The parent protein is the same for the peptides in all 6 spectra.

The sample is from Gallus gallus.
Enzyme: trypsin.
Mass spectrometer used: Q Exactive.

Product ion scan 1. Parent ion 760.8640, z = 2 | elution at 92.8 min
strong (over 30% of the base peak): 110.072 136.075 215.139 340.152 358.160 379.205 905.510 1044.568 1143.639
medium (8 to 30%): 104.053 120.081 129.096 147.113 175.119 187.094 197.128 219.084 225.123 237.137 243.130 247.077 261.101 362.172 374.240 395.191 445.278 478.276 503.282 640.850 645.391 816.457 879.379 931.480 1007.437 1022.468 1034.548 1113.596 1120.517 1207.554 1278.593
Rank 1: EIASLQNELAC(+45.99)QR - 0.99
Ion assignments: 175.119 y1, 215.139 a2, 225.123 b2-18, 243.130 b2, 879.379 y7, 1007.437 y8, 1120.517 y9, 1207.554 y10, 1278.593 y11
Apparently also in the isolation window: AAVHVLDVAELSAAR/2 at m/z 761.42, with 379.205 b4, 478.276 b5, 816.457 y8, 931.480 y9, 1044.568 y10, 1143.639 y11

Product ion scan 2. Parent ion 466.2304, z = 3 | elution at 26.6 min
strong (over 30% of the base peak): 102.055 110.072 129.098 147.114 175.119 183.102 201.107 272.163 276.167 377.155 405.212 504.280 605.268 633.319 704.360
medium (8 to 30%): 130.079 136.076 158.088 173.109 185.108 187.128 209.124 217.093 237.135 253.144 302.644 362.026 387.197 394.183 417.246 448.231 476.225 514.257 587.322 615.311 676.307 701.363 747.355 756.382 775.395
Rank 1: QQHVEAAEVETR - 0.99
Ion assignments: 102.055 immonium E, 110.072 immonium H, 175.119 y1, 237.135 HV internal, 276.167 y2, 302.644 b5-18^2, 377.155 b3-17, 387.197 y3-18, 394.183 b3, 405.212 y3, 476.225 b4-17, 504.280 y4, 605.268 b5-17, 615.311 y5-18, 633.319 y5, 676.307 b6-17, 704.360 y6, 775.395 y7

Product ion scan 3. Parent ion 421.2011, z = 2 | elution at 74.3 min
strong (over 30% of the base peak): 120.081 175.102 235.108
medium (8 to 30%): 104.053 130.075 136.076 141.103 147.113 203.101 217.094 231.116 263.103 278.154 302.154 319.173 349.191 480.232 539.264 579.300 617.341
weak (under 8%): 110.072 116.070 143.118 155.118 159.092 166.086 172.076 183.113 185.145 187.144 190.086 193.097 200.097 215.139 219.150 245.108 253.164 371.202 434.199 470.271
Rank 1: DFVMAMK - 0.99
Ion assignments: 104.053 immonium M, 120.081 immonium F, 147.113 y1, 231.116 VM internal, 235.108 a2, 263.103 b2, 278.154 y2, 302.154 VMA internal, 349.191 y3, 480.232 y4, 579.300 y5

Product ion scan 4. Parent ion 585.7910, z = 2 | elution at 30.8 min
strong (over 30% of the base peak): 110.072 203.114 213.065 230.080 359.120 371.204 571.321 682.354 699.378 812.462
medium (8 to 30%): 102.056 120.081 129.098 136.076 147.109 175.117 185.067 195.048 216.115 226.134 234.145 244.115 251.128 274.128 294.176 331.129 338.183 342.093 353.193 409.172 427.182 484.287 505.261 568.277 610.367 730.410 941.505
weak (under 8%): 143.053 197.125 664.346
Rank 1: DNEIQSLHSK - 0.99
Ion assignments: 102.056 immonium E, 110.072 immonium H, 230.080 b2, 234.145 y2, 331.129 a3, 338.183 SLH internal, 342.093 b3-17, 353.193 y3-18, 359.120 b3, 371.204 y3, 484.287 y4, 571.321 y5, 682.354 y6-17, 699.378 y6, 812.462 y7, 941.505 y8

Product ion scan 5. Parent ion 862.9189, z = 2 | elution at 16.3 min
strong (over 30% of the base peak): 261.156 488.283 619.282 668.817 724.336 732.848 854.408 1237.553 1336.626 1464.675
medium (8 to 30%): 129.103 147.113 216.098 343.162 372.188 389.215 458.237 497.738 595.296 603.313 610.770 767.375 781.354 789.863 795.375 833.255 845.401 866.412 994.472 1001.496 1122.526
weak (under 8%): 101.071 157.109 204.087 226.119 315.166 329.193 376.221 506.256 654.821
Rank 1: RTAEHEAAQQDVQNK - 0.99
Ion assignments: 101.071 immonium Q, 129.103 y1-18, 147.113 y1, 261.156 y2, 329.193 b3, 343.162 QDV internal, 372.188 y3-17, 389.215 y3, 458.237 b4, 488.283 y4, 497.738 b9^2, 595.296 b5, 603.313 y5, 610.770 b11-17^2, 619.282 b11^2, 668.817 b12^2, 724.336 b6, 732.848 b13^2, 767.375 a7, 781.354 b14-17^2, 789.863 b14^2, 795.375 b7, 854.408 p-17^2, 866.412 b8, 994.472 b9, 1001.496 y9, 1122.526 b10, 1237.553 b11, 1336.626 b12, 1464.675 b13

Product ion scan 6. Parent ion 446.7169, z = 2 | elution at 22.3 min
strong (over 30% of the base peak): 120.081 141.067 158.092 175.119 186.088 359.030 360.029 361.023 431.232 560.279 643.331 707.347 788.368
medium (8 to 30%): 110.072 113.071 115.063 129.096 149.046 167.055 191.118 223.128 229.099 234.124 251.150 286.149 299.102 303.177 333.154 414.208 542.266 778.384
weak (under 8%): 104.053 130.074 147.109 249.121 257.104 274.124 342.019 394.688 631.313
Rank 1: NAFEQQR - 0.99
Ion assignments: 120.081 immonium F, 158.092 a2, 175.119 y1, 186.088 b2, 286.149 y2-17, 303.177 y2, 333.154 b3, 414.208 y3-17, 431.232 y3, 542.266 y4-18, 560.279 y4, 707.347 y5, 778.384 y6

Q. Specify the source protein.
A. Kinectin (KTN1, Q90631).

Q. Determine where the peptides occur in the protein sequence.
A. DFVMAMK (280-286), RTAEHEAAQQDVQNK (501-515), DNEIQSLHSK (520-529), EIASLQNELACQR (1013-1025), NAFEQQR (1026-1032), QQHVEAAEVETR (1068-1079).

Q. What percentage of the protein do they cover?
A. Together they cover 64 out of 1364 residues (5%).